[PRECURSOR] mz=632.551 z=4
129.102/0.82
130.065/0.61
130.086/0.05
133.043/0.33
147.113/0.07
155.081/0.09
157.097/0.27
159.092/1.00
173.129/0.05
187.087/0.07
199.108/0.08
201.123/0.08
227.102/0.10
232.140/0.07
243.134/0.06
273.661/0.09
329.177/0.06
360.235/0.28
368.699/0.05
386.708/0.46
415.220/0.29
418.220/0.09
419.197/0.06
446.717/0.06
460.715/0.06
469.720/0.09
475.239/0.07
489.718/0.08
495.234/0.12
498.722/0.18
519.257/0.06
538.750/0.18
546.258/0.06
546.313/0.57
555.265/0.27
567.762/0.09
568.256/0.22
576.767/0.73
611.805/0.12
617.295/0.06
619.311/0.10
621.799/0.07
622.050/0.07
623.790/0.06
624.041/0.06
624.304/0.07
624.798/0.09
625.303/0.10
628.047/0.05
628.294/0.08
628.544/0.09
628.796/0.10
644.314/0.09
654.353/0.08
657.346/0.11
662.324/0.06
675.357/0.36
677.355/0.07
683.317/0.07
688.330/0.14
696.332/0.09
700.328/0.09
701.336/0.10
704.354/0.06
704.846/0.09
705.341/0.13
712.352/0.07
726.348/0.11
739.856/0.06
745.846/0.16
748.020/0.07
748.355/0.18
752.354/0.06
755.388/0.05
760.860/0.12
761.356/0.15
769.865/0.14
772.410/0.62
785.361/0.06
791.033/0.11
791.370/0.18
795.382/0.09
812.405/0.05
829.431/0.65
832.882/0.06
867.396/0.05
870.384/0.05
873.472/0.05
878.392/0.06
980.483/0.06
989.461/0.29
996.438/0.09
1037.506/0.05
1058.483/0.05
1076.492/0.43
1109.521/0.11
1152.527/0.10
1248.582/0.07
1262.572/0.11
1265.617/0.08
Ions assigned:
147.113 y1
360.235 y3
546.313 y4
273.661 y4^2+
675.357 y5
772.410 y6
386.708 y6^2+
829.431 y7
415.220 y7^2+
989.461 y8
495.234 y8^2+
1076.492 y9
538.750 y9^2+
1262.572 y10
688.330 y11^2+
745.846 y12^2+
795.382 y13^2+
748.020 y18^3+
791.033 y19^3+
157.097 b1
700.328 b5
419.197 b6^2+
469.720 b7^2+
1037.506 b8
519.257 b8^2+
1152.527 b9
576.767 b9^2+
1265.617 b10
726.348 b11^2+
769.865 b12^2+
878.392 b14^2+
130.086 y1-NH3
657.346 y5-H2O
329.177 y5-H2O^2+
755.388 y6-NH3
812.405 y7-NH3
1058.483 y9-H2O
460.715 b7-H2O^2+
567.762 b9-H2O^2+
568.256 b9-NH3^2+
1248.582 b10-NH3
624.304 b10-H2O^2+
624.798 b10-NH3^2+
760.860 b12-H2O^2+
761.356 b12-NH3^2+
129.102 a1
628.047 precursor-H2O^4+
628.294 precursor-NH3^4+
155.081 int GP
173.129 int TV-CO
199.108 int PE-CO
201.123 int TV
227.102 int PE
133.043 imm(C(cam))
159.092 imm(W)
625.303 b10-NH3^2+ 13C
628.544 precursor-NH3^4+ 13C
628.796 precursor-NH3^4+ 13C2
791.370 y19^3+ 13C
Best hit: [Carbamyl]-LEEERHTVDLWSC[Carbamidomethyl]GPEWGRK, probability 85%
Mods: carbamylation on the N-terminus and carbamidomethylation on C13 | Molecular formula: C109H163N33O35S | Calculated mass: 2526.1710 Da | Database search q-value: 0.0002 | Protein: Breast cancer metastasis-suppressor 1-like protein (LOC113503653, A0A7E5WMY6) | Precursor neutral mass: 2526.175 Da

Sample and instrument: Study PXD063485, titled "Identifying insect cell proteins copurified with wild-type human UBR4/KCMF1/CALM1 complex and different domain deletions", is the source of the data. The analysed material came from Trichoplusia ni. Conditions of this sample: strain: High Five cells; material: purified recombinant human UBR4/KCMF1/CALM1 complex with copurified insect proteins; extract: HisTrap affinity and size-exclusion purification. Proteolysis: trypsin. Spectra were acquired by HCD fragmentation; the instrument was Orbitrap Exploris 480.